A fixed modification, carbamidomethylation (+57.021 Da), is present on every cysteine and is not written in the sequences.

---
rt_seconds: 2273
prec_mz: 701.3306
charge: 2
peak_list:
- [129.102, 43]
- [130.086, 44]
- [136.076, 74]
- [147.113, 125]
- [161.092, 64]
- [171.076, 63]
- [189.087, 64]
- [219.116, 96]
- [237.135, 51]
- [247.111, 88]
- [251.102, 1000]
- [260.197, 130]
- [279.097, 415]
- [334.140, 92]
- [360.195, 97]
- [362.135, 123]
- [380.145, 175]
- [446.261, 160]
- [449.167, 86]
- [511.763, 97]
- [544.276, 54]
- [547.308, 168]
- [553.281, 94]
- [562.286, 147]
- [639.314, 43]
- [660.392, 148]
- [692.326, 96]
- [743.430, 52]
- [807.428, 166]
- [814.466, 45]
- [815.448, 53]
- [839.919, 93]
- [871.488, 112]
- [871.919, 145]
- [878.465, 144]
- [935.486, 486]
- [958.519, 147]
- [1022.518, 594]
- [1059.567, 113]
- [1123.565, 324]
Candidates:
1. DYTSGAM[Oxidation]LTGELK, probability 99%
PTMs: oxidation on M7
Calculated monoisotopic mass: 1400.6493 Da
Bonds covered: 10 of 12
Protein: Tryptophan--tRNA ligase, cytoplasmic (WARS1, P23381)
Organism: Homo sapiens
Measured neutral mass: 1400.647 Da
Marked peaks: 147.11 y1, 260.20 y2, 446.26 y4, 547.31 y5, 660.39 y6, 807.43 y7, 878.47 y8, 935.49 y9, 1022.52 y10, 511.76 y10(2+), 1123.57 y11, 562.29 y11(2+), 279.10 b2, 380.15 b3, 129.10 y1-18, 130.09 y1-17, 743.43 y7-64, 814.47 y8-64, 871.49 y9-64, 958.52 y10-64, 1059.57 y11-64, 553.28 y11-18(2+), 362.14 b3-18, 449.17 b4-18, 251.10 a2, 692.33 precursor-18(2+), 161.09 TS-28 internal, 171.08 TS-18 internal, 189.09 TS internal, 136.08 Y immonium

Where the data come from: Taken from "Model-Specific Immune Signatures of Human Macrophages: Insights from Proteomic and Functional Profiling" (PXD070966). Taxon: Homo sapiens. Sample details: material: PBMC-derived macrophages; treatment: IFN-gamma; dose: 10 ng/mL; time: 48 h; medium: RPMI-1640 with 5% human serum and M-CSF. Protease: trypsin. Instrument and fragmentation method: Orbitrap Exploris 480, HCD.